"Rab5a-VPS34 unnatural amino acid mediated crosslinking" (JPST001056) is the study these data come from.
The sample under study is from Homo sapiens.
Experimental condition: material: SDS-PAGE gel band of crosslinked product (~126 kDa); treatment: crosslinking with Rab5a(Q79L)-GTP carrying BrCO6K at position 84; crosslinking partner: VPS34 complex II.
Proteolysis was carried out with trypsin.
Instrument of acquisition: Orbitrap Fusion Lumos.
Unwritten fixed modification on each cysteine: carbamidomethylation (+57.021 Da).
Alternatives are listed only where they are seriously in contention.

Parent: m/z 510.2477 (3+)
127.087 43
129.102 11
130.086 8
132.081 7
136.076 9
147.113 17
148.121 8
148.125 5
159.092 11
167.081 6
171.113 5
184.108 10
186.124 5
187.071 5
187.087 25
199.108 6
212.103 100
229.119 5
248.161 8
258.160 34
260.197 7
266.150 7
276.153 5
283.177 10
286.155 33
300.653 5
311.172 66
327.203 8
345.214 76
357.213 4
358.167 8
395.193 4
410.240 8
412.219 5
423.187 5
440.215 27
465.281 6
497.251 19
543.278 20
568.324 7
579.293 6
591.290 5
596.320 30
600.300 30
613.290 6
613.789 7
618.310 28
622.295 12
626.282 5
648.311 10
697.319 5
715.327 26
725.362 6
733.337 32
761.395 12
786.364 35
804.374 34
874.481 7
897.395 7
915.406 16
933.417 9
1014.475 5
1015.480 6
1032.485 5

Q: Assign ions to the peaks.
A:
147.113 y1+
248.161 y2+
345.214 y3+
618.310 y6+
733.337 y7+
804.374 y8+
933.417 y9+
1032.485 y10+
622.295 y12++
286.155 b2+
497.251 b4+
596.320 b5+
725.362 b6+
129.102 y1-H2O+
130.086 y1-NH3+
327.203 y3-H2O+
229.119 y4-NH3++
543.278 y5-H2O+
600.300 y6-H2O+
300.653 y6-H2O++
358.167 y7-H2O++
786.364 y8-H2O+
915.406 y9-H2O+
1014.475 y10-H2O+
613.290 y12-H2O++
579.293 b5-NH3+
258.160 a2+
568.324 a5+
171.113 PT-CO internal
184.108 PN-CO internal
187.071 AD internal
199.108 PT internal
212.103 PN internal
311.172 PNV internal
440.215 PNVE internal
626.282 PNVEAD internal
159.092 W immonium
613.789 y12-H2O++ iso1
1015.480 y10-H2O+ iso1

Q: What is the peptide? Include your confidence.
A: VWPNVEADGSEPTK (confident)

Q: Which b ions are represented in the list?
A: b2, b4, b5 and b6.

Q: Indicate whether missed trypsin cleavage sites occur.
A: Missed sites: 0.

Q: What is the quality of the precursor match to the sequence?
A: The deviation from the calculated m/z of 510.2475 is +0.5 ppm.